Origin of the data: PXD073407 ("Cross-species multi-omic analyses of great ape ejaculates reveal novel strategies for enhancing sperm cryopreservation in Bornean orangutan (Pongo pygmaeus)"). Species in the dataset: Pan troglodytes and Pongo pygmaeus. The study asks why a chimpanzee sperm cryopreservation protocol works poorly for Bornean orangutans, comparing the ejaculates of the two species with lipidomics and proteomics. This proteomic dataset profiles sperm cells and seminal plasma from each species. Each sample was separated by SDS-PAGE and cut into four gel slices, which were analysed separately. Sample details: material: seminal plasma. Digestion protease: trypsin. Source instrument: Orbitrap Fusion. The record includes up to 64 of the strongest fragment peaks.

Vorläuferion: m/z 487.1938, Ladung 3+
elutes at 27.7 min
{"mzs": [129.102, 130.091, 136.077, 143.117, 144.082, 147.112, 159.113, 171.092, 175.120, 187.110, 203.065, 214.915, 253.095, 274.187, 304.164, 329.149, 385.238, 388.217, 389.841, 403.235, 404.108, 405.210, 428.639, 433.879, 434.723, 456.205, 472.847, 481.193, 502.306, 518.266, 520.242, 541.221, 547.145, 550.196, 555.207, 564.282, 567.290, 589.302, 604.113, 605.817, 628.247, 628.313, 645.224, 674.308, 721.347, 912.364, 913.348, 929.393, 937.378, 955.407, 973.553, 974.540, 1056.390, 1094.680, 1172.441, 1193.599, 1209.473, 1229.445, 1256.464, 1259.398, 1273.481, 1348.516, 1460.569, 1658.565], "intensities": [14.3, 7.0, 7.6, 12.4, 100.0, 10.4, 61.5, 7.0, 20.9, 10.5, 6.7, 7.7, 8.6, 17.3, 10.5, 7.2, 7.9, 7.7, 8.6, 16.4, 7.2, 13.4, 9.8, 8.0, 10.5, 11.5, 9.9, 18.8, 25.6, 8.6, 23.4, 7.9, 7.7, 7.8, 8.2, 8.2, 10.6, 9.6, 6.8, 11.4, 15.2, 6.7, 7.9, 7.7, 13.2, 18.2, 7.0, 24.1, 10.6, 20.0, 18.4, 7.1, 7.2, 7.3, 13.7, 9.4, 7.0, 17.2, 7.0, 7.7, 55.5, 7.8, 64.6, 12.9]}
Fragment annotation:
m/z 175.12: y1+ +R
m/z 304.16: y2+ +E
m/z 405.21: y3+ +T
m/z 520.24: y4+ +D
m/z 329.15: y5++ +H
m/z 1172.44: y10+
m/z 1273.48: y11+ +T
m/z 187.11: b2+ +SV
m/z 645.22: b6+
m/z 1256.46: y11-NH3+
m/z 628.25: y11-H2O++
m/z 159.11: a2+
m/z 481.19: precursor-H2O+++
Peptide matches: {"SVTGFDSAHDTER + a calcium ion in place of two protons (+37.947 Da) (site open)": 0.90}
Observed mass: 1458.560 Da